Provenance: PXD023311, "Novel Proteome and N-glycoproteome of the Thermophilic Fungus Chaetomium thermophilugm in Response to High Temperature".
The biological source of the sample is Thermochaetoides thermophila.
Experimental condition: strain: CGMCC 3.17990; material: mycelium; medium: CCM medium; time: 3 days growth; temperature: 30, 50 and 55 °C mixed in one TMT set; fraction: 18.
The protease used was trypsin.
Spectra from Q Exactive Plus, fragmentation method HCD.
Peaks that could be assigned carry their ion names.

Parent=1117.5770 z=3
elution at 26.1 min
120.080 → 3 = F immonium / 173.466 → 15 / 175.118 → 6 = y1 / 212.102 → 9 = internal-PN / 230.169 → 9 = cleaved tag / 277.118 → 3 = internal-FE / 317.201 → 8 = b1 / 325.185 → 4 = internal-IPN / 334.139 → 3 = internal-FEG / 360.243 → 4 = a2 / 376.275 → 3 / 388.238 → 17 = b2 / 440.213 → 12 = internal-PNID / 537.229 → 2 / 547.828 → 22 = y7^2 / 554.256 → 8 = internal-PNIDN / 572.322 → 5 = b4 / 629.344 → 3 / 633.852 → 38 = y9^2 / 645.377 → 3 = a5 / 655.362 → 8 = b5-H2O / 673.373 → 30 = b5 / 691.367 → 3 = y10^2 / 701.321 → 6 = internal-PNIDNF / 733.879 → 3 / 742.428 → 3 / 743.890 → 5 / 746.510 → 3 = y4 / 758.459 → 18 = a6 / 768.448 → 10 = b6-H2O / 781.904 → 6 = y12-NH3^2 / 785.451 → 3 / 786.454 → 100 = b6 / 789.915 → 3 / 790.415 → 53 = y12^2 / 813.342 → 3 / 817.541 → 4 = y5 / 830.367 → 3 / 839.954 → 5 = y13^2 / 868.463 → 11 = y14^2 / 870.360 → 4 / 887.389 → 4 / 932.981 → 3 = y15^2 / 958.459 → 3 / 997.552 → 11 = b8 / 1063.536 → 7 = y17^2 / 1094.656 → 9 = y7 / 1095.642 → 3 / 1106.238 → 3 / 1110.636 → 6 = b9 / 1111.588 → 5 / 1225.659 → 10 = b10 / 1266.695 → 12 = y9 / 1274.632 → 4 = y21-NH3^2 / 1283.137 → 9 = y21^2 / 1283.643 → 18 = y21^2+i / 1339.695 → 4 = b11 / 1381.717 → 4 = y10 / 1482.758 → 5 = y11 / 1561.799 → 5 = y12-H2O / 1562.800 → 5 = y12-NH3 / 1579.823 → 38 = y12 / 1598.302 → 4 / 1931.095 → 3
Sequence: [TMT6plex]-SAPSTIPNIDNFEGVPTDGDNYATLK[TMT6plex]R [confident, 99%]
Modifications: a TMT 6/10/11-plex tag on the N-terminus and a TMT 6/10/11-plex tag on K26
Molecular formula: C141[13C]8H234N36[15N]2O49
Calculated mass: 3349.7196 Da
Backbone bonds with an ion: 20 of 26
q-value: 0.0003
Protein: 26S proteasome regulatory subunit 6B homolog (CTHT_0016320, G0S283)
Residues: 19-45
Species: Chaetomium thermophilum